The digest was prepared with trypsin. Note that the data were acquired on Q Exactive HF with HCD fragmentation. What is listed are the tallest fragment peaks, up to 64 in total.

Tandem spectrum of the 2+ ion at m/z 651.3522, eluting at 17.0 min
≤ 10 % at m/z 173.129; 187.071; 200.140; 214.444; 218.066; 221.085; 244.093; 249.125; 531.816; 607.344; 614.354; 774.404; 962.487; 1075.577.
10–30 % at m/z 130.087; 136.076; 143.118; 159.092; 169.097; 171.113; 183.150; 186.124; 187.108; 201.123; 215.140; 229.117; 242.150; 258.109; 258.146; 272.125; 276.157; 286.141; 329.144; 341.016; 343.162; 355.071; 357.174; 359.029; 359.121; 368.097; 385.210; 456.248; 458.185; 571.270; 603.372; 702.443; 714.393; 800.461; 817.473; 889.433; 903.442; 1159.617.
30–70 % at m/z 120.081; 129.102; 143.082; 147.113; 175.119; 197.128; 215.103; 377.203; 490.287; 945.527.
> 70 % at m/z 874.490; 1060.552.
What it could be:
* AAVDAGDVIITEK [secure, 99%]
Mods: none; Molecular formula: C56H96N14O21; Monoisotopic mass: 1300.6874 Da; Cleavages seen: 11 of 12; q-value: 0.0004; Order not fixed by the main ion series: none
Peak labels: y1 at 147.113, y2 at 276.157, y3 at 377.203, y4 at 490.287, y5 at 603.372, y6 at 702.443, y7 at 817.473, y8 at 874.490, y9 at 945.527, y10 at 1060.552, y11 at 1159.617, b2 at 143.082, b3 at 242.150, b4 at 357.174, y1-H2O at 129.102, y1-NH3 at 130.087, y2-H2O at 258.146, internal AV-CO at 143.118, internal AV at 171.113, internal DA at 187.071, internal VD-CO at 187.108, internal IT-H2O at 197.128, internal VD at 215.103, internal IT at 215.140, internal DAG at 244.093, internal GDV at 272.125, internal AVD at 286.141, internal VDAG at 343.162, internal DAGD at 359.121, internal GDVI at 385.210